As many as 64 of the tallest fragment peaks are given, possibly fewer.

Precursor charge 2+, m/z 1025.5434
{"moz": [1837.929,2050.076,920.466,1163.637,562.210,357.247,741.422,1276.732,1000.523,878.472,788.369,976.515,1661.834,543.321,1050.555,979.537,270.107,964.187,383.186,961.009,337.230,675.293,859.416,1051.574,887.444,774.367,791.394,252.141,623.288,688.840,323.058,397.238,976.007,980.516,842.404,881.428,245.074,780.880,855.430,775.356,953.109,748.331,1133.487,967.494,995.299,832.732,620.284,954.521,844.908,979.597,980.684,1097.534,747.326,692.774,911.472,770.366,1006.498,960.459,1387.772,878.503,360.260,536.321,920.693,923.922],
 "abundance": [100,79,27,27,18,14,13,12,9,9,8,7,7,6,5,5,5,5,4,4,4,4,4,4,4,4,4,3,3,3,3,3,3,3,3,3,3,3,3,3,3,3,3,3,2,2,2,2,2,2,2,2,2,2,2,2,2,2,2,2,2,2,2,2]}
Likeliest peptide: VLPGDYEILATHPTWPLK [99%]
PTMs: none | Theoretical neutral mass: 2049.0935 Da | Explained intensity: 67% | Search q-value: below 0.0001 | Protein: Uncharacterized protein (LOC515570, F1MF76) | Position in protein: 176-193 | Order not shown by the fragments: P3-E7, P13-T14, P16-K18
Ions assigned: internal PGD at 270.107, y3 at 357.247, internal LPGD at 383.186, y4 at 543.321, internal PGDYE at 562.210, internal PGDYEI at 675.293, y6 at 741.422, b7 at 774.367, y7 at 878.472, b8 at 887.444, y17-NH3²⁺ at 967.494, y17²⁺ at 976.007, y8 at 979.537, b9 at 1000.523, y9 at 1050.555, y10 at 1163.637, y11 at 1276.732, y12-H2O at 1387.772, y16 at 1837.929, parent at 2050.076

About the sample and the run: This one is from Bos taurus. Conditions of this sample: strain: Holstein (donor dams); material: pooled embryos; setting: developed in vivo; time: 8-12 cell stage. Protease: trypsin. Source instrument: timsTOF Pro.